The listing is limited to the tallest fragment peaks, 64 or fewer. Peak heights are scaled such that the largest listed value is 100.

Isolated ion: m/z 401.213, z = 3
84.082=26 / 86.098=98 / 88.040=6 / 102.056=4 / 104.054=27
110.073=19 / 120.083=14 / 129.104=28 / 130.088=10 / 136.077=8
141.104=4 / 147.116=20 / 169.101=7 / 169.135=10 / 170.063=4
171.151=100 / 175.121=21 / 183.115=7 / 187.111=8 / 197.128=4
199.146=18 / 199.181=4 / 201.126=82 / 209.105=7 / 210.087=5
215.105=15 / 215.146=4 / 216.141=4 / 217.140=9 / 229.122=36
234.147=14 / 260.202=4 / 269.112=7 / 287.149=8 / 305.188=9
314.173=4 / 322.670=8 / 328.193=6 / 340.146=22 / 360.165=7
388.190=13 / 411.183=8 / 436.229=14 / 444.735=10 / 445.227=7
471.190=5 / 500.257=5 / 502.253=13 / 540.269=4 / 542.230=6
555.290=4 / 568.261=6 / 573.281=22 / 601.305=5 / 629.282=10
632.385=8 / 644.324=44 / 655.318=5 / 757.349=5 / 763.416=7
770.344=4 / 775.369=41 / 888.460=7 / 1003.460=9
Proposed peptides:
1) VVDLMAHMASK, 0.99
Chemical formula: C51H88N14O15S2; Backbone bonds with an ion: 9 of 10; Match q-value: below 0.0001; Source protein: Glyceraldehyde-3-phosphate dehydrogenase (GAPDH, P04406); Position in protein: 324-334; Residues whose order the peaks leave open: none
Peak labels: 84.082 Imm-K-NH3 | 86.098 Imm-L/I | 88.040 Imm-D | 104.054 Imm-M | 110.073 Imm-H | 129.104 y1-H2O | 130.088 y1-NH3 | 147.116 y1 | 171.151 a2 | 187.111 internal VD-CO | 199.146 b2 | 201.126 internal DL-CO | 209.105 internal AH | 215.105 internal VD | 216.141 y2-H2O | 229.122 internal DL | 234.147 y2 | 269.112 internal HM | 287.149 y5++ | 305.188 y3 | 314.173 b3 | 322.670 y6++ | 328.193 internal VDL | 340.146 internal MAH | 360.165 internal DLM | 388.190 y7++ | 436.229 y4 | 444.735 y8++ | 471.190 internal MAHM | 502.253 y9++ | 573.281 y5 | 644.324 y6 | 757.349 y7-H2O | 775.369 y7 | 888.460 y8 | 1003.460 y9

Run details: Sample from Homo sapiens. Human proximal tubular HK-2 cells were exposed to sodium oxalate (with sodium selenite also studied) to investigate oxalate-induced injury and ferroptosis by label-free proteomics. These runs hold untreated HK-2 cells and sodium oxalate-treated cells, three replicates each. Proteins were subjected to digestion with trypsin. Fragmentation by HCD; spectra measured on Q Exactive.